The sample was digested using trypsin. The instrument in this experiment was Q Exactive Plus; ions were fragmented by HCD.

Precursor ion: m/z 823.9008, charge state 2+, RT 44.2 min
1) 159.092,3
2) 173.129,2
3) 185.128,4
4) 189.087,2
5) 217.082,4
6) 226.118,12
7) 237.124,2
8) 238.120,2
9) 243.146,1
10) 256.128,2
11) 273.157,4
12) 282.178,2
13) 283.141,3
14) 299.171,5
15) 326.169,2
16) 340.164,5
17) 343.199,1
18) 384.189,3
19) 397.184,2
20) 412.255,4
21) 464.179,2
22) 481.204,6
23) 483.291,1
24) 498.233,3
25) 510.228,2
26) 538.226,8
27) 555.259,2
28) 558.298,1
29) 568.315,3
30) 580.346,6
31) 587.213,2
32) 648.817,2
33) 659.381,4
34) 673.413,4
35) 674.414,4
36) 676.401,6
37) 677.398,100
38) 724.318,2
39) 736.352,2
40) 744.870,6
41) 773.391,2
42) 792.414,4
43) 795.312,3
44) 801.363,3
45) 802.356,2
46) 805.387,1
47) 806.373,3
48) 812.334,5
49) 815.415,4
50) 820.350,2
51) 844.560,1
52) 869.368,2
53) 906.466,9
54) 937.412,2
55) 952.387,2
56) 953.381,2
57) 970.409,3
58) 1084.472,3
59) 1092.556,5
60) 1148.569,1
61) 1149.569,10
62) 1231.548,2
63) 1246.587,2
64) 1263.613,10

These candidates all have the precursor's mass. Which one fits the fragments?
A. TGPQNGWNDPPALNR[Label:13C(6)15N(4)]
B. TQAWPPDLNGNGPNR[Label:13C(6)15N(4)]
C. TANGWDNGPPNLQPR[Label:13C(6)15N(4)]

A; TGPQNGWNDPPALNR[Label:13C(6)15N(4)]. For the b and y ions, the match counts are 17 for A, 2 for B and 2 for C.

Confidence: 0.99
Fragment assignments: imm(W) at 159.09 | y1 at 185.13 | internal PQ at 226.12 | b3-H2O at 238.12 | b3 at 256.13 | internal GPQ at 283.14 | y2 at 299.17 | internal PQN at 340.16 | b4 at 384.19 | internal GPQN at 397.18 | y3 at 412.26 | b5-NH3 at 481.20 | y4 at 483.29 | b5 at 498.23 | b6-NH3 at 538.23 | b6 at 555.26 | y5 at 580.35 | y6 at 677.40 | b7-NH3 at 724.32 | y13-NH3²⁺ at 736.35 | y13²⁺ at 744.87 | y7 at 792.41 | y8 at 906.47 | b9-H2O at 952.39 | b9-NH3 at 953.38 | b9 at 970.41 | y9 at 1092.56 | y10 at 1149.57 | y11-NH3 at 1246.59 | y11 at 1263.61